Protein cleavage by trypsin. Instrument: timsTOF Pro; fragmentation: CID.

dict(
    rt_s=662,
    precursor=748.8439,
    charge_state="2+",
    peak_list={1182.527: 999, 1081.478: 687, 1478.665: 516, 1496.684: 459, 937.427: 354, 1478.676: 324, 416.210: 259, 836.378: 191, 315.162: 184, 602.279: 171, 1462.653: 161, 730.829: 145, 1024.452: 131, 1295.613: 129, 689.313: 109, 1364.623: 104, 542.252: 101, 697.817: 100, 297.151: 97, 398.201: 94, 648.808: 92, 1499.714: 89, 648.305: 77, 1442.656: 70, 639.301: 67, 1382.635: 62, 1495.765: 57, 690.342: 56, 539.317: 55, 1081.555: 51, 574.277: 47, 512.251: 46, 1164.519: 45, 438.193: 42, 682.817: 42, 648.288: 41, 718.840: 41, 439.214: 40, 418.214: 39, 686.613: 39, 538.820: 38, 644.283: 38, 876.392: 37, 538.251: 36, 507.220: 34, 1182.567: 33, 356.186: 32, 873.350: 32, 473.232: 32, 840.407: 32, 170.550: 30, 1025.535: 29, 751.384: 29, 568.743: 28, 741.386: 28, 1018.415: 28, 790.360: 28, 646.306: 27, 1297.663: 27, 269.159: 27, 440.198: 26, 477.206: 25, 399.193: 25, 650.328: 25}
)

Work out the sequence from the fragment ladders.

The precursor appears at m/z 748.8439 with charge 2+; its neutral mass is 1495.673 Da.

y series, read from the C-terminus, starting from water plus a proton (19.018):
y(n) 439.214: +420.196 = a gap, not read here
y(n) 602.279: +163.065 = Y
y(n) 689.313: +87.034 = S
y(n) 836.378: +147.065 = F
y(n) 937.427: +101.049 = T
y(n) 1024.452: +87.025 = S
y(n) 1081.478: +57.026 = G
y(n) 1182.527: +101.049 = T
y(n) 1295.613: +113.086 = L/I
y(n) 1382.635: +87.022 = S
MH+ exceeds the last y ion by 114.05, corresponding to N

Beginning at a proton (1.007), read the b ions from the N-terminus:
b(n) 315.162: +314.155 = a mass that would fit K + W, or Q + W
b(n) 416.210: +101.048 = T
b(n) 473.232: +57.022 = G

Partial sequence: NSLTGSTFSY[420.196 Da]. L stands for leucine or isoleucine, which have the same mass.

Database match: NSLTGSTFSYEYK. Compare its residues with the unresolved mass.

EYK weighs 420.201, for the gap of 420.196.
Total: 1495.683 Da calculated, 1495.673 Da from the precursor.

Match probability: 0.99
What each peak is:
* 297.15 = b3-18
* 315.16 = b3
* 398.20 = b4-18
* 399.19 = b4-17
* 416.21 = b4
* 439.21 = y3
* 473.23 = b5
* 542.25 = b6-18
* 602.28 = y4
* 639.30 = y11-18^2
* 644.28 = b7-17
* 648.31 = y11^2
* 648.81 = y11^2 13C
* 682.82 = y12-18^2
* 689.31 = y5
* 790.36 = b8-18
* 836.38 = y6
* 937.43 = y7
* 1024.45 = y8
* 1081.48 = y9
* 1164.52 = y10-18
* 1182.53 = y10
* 1295.61 = y11
* 1364.62 = y12-18
* 1382.64 = y12
* 1496.68 = precursor